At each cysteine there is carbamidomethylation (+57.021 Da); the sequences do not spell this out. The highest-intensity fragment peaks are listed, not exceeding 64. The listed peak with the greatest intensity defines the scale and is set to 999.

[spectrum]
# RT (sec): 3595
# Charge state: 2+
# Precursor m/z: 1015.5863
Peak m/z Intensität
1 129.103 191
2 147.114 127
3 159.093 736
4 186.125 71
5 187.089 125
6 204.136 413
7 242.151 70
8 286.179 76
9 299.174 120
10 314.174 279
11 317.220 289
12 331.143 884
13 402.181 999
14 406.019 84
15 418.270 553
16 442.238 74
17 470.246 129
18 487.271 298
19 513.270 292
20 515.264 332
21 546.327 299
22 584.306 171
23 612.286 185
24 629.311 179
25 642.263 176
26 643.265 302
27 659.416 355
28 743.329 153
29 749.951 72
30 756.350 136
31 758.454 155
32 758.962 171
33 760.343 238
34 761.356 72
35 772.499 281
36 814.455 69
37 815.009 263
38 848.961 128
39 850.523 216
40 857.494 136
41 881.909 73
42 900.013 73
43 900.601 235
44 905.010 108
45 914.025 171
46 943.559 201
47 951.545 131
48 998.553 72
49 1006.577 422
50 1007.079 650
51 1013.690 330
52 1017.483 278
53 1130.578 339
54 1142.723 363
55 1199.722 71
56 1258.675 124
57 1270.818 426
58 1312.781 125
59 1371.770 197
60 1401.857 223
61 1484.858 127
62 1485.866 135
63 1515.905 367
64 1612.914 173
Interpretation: SGWALNMKELKLLQTIGK
Confidence in the match: very high
Modifications: none
Monoisotopic mass: 2029.1394 Da
Share of listed intensity explained: 83%
Organism: Homo sapiens
Precursor neutral mass: 2029.158 Da
Marked peaks:
b4: 402.181
b3: 331.143
immonium W: 159.093
precursor-NH3 2+: 1007.079
y4: 418.270
y11: 1270.818
precursor-H2O 2+: 1006.577
y2: 204.136
y13: 1515.905
y10: 1142.723
y6: 659.416
b10: 1130.578
b5: 515.264
y9: 1013.690
y5: 546.327
a5: 487.271
y3: 317.220
y7: 772.499
b9: 1017.483
y14 2+: 815.009
b7: 760.343
y8: 900.601
y12: 1401.857
y15 2+: 850.523
y16 2+: 943.559
b12: 1371.770
y1-H2O: 129.103
b6-NH3: 612.286
b6: 629.311
b14: 1612.914
y13 2+ isotope: 758.962
b16 2+: 914.025
y13 2+: 758.454
b7-NH3: 743.329
b15 2+: 857.494
b13 isotope: 1485.866
b15-NH3 2+: 848.961
b13: 1484.858
y1: 147.114
b11: 1258.675
internal-ALN: 299.174
b16-H2O 2+: 905.010
y13-NH3 2+: 749.951
y2-H2O: 186.125
internal-LQ: 242.151

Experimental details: The sample comes from Homo sapiens. The digest was prepared with trypsin. Method used for fragmentation: HCD.